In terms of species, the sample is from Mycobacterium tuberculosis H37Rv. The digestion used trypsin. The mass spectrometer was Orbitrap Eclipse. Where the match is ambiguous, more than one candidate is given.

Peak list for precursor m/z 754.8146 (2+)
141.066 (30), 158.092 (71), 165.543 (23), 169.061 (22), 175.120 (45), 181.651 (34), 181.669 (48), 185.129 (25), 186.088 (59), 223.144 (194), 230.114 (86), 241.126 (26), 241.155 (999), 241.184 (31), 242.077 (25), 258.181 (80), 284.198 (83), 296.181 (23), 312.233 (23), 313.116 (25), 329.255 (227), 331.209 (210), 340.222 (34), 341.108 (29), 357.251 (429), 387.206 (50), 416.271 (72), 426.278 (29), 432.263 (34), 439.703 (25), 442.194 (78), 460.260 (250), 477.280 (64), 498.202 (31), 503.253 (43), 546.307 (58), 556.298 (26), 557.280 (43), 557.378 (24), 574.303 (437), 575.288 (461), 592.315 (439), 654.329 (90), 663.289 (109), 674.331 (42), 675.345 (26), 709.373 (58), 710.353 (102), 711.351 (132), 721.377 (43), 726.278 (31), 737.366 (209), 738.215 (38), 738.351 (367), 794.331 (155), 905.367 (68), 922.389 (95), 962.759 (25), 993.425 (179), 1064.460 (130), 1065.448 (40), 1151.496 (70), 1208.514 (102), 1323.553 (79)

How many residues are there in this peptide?
Residue count: 15.

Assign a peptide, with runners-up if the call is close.
NADGSAAQMC(+57.02)GN(+0.98)GVR (prob. 0.98)

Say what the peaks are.
a(2) 158.092, b(2)-NH3 169.061, y(1) 175.120, b(2) 186.088, int(SAA) 230.114, y(3) 331.209, b(4)-NH3 341.108, y(6) 663.289, y(7) 794.331, y(8)-NH3 905.367, y(8) 922.389, y(9) 993.425, y(10) 1064.460, y(11) 1151.496, y(12) 1208.514, y(13) 1323.553